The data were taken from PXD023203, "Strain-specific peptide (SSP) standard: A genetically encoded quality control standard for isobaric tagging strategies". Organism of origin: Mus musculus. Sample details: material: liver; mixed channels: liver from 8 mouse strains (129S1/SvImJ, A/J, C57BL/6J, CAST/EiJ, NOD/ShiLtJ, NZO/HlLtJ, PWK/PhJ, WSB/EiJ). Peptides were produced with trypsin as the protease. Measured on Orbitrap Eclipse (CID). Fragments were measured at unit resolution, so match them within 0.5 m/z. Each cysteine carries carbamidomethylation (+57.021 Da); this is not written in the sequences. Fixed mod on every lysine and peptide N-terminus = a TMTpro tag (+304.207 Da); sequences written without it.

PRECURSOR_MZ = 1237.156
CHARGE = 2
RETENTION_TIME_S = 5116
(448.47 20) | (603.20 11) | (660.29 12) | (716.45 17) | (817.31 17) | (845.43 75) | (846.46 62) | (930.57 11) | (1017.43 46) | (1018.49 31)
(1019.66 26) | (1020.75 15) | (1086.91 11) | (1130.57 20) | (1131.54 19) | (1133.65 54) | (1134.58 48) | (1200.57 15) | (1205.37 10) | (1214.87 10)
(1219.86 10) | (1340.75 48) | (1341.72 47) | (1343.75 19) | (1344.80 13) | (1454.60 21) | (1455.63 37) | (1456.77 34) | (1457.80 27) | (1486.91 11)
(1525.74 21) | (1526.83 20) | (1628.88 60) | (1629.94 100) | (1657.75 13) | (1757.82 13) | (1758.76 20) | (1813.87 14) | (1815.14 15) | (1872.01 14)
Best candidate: GQILTMANPIIGN[Deamidated]GGAPDTTAR
Est. probability: 0.99
Not ruled out: none in contention
Formula: C99[13C]7H178N28[15N]2O35S; Bonds covered: 10 of 21; Order not shown by the fragments: G1-I3, P9-I10, G12-N13, G14-A16, P17-R22
Labelled peaks: 603.20: b_3 | 660.29: y_6 | 716.45: b_4 | 817.31: b_5 | 845.43: y_9 | 930.57: b_6-H2O | 1017.43: y_11 | 1018.49: y_11 13C | 1130.57: y_12 | 1133.65: b_8 | 1134.58: b_8 13C | 1340.75: y_14 | 1341.72: y_14 13C | 1343.75: b_10 | 1344.80: b_10 13C | 1454.60: y_15 | 1525.74: y_16 | 1526.83: y_16 13C | 1628.88: b_13 | 1757.82: y_18 | 1813.87: b_16